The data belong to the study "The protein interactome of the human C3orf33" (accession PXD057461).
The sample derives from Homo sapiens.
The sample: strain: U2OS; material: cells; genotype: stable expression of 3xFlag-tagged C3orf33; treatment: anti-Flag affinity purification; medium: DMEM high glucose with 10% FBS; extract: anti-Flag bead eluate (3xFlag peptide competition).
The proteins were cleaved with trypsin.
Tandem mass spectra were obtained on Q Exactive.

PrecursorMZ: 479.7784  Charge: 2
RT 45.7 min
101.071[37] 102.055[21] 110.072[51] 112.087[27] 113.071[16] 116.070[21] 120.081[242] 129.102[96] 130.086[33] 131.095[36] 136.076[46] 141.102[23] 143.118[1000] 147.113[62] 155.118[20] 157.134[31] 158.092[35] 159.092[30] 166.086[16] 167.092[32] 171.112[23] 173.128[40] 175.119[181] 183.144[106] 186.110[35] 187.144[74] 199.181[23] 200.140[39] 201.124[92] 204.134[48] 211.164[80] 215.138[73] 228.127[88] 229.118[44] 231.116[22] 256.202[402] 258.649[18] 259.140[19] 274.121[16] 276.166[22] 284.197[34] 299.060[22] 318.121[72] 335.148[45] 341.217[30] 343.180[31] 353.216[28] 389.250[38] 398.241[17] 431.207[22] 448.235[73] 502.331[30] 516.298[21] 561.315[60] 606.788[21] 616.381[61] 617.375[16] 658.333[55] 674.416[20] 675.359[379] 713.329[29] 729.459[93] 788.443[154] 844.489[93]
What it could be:
1. (cam)-LLNLLC(cam)R (confidence 90%)
Calculated mass: 957.5430 Da | Precursor mass error: -0.8 ppm | Share of listed intensity explained: 55% | Observed mass: 957.542 Da | Stretches of unproven order: none
Peak labels: a1 at 143.118; a2 at 256.202; y5 at 675.359; y1 at 175.119; y6 at 788.443; y3 at 448.235; y2-NH3 at 318.121; y4 at 561.315; y5-NH3 at 658.333; y2 at 335.148; y1-NH3 at 158.092; b2 at 284.197; LNL internal at 341.217; immonium R-NH3 at 112.087; b1 at 171.112; y3-NH3 at 431.207; b3 at 398.241; LC(cam) internal at 274.121